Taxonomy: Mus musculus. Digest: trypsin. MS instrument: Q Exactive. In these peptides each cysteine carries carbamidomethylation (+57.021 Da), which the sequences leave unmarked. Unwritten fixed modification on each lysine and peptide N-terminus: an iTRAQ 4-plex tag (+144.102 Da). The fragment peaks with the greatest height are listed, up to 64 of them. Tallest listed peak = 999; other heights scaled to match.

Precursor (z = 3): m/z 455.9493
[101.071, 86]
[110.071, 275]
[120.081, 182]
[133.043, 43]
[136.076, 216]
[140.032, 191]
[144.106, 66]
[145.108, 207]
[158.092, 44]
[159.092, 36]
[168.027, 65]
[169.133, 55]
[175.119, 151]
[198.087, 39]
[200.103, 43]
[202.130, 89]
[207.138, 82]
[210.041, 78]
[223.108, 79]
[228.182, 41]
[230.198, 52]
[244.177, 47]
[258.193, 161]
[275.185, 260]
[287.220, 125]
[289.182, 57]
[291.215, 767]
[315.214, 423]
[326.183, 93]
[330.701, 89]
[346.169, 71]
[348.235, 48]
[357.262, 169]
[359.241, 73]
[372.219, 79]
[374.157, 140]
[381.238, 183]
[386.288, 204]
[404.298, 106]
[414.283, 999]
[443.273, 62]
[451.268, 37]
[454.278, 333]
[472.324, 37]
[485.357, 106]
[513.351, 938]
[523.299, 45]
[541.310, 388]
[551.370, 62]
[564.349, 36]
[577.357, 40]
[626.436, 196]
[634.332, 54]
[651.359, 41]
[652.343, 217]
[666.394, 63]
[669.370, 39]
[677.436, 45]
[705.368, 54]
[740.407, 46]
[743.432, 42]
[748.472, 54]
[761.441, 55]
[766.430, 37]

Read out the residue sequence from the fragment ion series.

The neutral mass calculated from the precursor m/z 455.9493 and charge 3+ is 1364.826 Da.

y ions in order from the C-terminus, measured from water plus a proton (19.018):
y1 291.215: +272.197 = K(+144.10)
y2 454.278: +163.063 = Y
y3 541.310: +87.032 = S
y4 669.370: +128.060 = Q
y5 740.407: +71.037 = A
Mass difference, last y ion to MH+: 625.43 = a gap, left open

Here is the b series, read from the N-terminus and starting from a proton (1.007):
b1 202.130: +201.123 = G with the terminal +144.10
b2 315.214: +113.084 = L/I
b3 414.283: +99.069 = V
b4 513.351: +99.068 = V
b5 626.436: +113.085 = L/I

The peptide GIVVLAQSYK is the match, with a theoretical mass of 1364.827 Da. The ladders do not distinguish L from I.

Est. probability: 99%
Ions assigned:
101.071  imm. Q
136.076  imm. Y
145.108  cleaved tag
200.103  internal-AQ
202.130  b1
287.220  a2
291.215  y1
315.214  b2
326.183  y4-18^2+
386.288  a3
414.283  b3
454.278  y2
485.357  a4
513.351  b4
523.299  y3-18
541.310  y3
626.436  b5
651.359  y4-18
652.343  y4-17
669.370  y4
740.407  y5